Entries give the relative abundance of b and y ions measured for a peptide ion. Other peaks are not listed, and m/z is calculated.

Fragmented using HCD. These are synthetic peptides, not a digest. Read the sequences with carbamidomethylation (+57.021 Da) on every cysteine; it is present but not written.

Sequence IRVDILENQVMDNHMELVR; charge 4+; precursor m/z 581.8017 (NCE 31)
(175.119,16) y1
(242.648,3) b4²⁺
(270.192,3) b2
(274.187,5) y2
(299.190,1) b5²⁺
(355.732,2) b6²⁺
(369.261,1) b3
(387.271,9) y3
(392.710,11) y6²⁺
(420.253,3) b7²⁺
(449.732,16) y7²⁺
(477.274,5) b8²⁺
(484.288,54) b4
(507.245,22) y8²⁺
(516.314,14) y4
(541.304,8) b9²⁺
(572.766,97) y9²⁺
(597.372,100) b5
(622.300,55) y10²⁺
(647.354,22) y5
(686.329,5) y11²⁺
(710.456,58) b6
(743.350,12) y12²⁺
(784.413,11) y6
(807.872,6) y13²⁺
(839.499,33) b7
(898.456,8) y7
(953.541,8) b8
(1013.483,13) y8
(1081.600,7) b9
(1144.524,13) y9
(1243.592,4) y10

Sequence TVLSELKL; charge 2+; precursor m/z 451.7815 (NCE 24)
(132.102,2) y1
(201.123,51) b2
(260.197,4) y2
(314.207,4) b3
(351.723,5) y6²⁺
(373.281,4) y3
(401.258,2) y7²⁺
(502.324,3) y4
(589.356,23) y5
(643.366,1) b6
(702.440,100) y6
(801.508,2) y7

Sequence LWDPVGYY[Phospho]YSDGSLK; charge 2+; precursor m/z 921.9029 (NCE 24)
(147.113,2) y1
(260.197,1) y2
(300.171,18) b2
(404.250,3) y4
(415.198,30) b3
(512.250,3) b4
(519.277,1) y5
(606.309,1) y6
(611.319,11) b5
(666.281,2) y11²⁺
(668.340,4) b6
(714.808,100) y12²⁺
(769.373,4) y7
(772.321,36) y13²⁺
(831.404,4) b7
(865.361,6) y14²⁺
(1012.402,9) y8
(1175.466,7) y9
(1232.487,42) y10
(1331.556,5) y11
(1428.608,35) y12
(1543.635,14) y13

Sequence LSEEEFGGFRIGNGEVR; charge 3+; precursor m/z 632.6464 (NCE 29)
(175.119,5) y1
(201.123,14) b2
(274.187,12) y2
(330.166,2) b3
(450.754,2) y8²⁺
(459.209,2) b4
(524.288,3) y9²⁺
(552.799,7) y10²⁺
(581.310,40) y11²⁺
(588.251,1) b5
(631.316,3) y6
(654.844,49) y12²⁺
(719.365,46) y13²⁺
(744.400,2) y7
(783.887,58) y14²⁺
(848.408,72) y15²⁺
(891.924,100) y16²⁺

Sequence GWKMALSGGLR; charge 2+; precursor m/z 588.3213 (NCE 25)
(175.119,4) y1
(244.108,18) b2
(345.224,2) y3
(372.203,13) b3
(402.246,11) y4
(466.771,100) y9²⁺
(489.278,28) y5
(503.243,28) b4
(559.811,7) y10²⁺
(574.281,17) b5
(602.362,32) y6
(673.399,63) y7
(687.365,10) b6
(774.397,4) b7
(804.440,90) y8
(932.535,16) y9

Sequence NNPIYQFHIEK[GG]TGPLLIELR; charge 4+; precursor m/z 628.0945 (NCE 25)
(229.093,25) b2
(265.668,1) y4²⁺
(288.203,4) y2
(326.146,1) b3
(417.246,5) y3
(427.279,6) y7²⁺
(455.790,1) y8²⁺
(530.330,14) y4
(627.382,3) y10²⁺
(636.695,2) y15³⁺
(643.414,9) y5
(691.049,13) y16³⁺
(691.904,1) y11²⁺
(728.744,4) y17³⁺
(748.446,1) y12²⁺
(756.498,2) y6
(761.095,100) y18³⁺
(799.109,2) y19³⁺
(816.975,2) y13²⁺
(853.551,7) y7
(890.509,2) y14²⁺
(910.572,6) y8
(954.539,2) y15²⁺
(1011.620,2) y9
(1036.070,12) y16²⁺
(1092.612,1) y17²⁺

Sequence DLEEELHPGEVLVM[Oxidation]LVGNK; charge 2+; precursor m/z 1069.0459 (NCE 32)
(147.113,18) y1
(229.118,25) b2
(261.156,33) y2
(318.177,83) y3
(358.161,24) b3
(417.246,37) y4
(487.203,30) b4
(530.330,22) y5
(616.246,73) b5
(624.791,8) b11²⁺
(636.355,6) y12²⁺
(677.365,18) y6
(681.333,14) b12²⁺
(704.884,11) y13²⁺
(729.330,44) b6
(730.867,16) b13²⁺
(776.433,13) y7
(804.385,10) b14²⁺
(866.389,83) b7
(889.518,12) y8
(988.586,9) y9
(1011.532,7) y18²⁺
(1149.506,16) b10
(1174.650,13) y11
(1248.574,25) b11
(1271.703,100) y12
(1361.658,26) b12
(1408.762,15) y13
(1460.727,24) b13
(1607.762,5) b14
(1720.846,7) b15
(1819.915,7) b16

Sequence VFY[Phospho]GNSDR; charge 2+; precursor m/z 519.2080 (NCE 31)
(175.119,13) y1
(247.144,16) b2
(290.146,3) y2
(377.178,6) y3
(469.674,77) y7²⁺
(490.174,6) b3
(491.221,5) y4
(547.195,1) b4
(548.242,44) y5
(791.272,100) y6
(938.340,35) y7

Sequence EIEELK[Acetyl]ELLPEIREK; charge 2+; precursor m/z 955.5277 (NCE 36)
(243.134,17) b2
(372.177,22) b3
(432.257,11) y3
(501.219,15) b4
(545.341,30) y4
(614.303,4) b5
(771.436,100) y6
(884.520,35) y7
(913.451,4) b7
(997.604,38) y8
(1126.647,49) y9
(1296.752,51) y10
(1409.836,16) y11
(1667.921,5) y13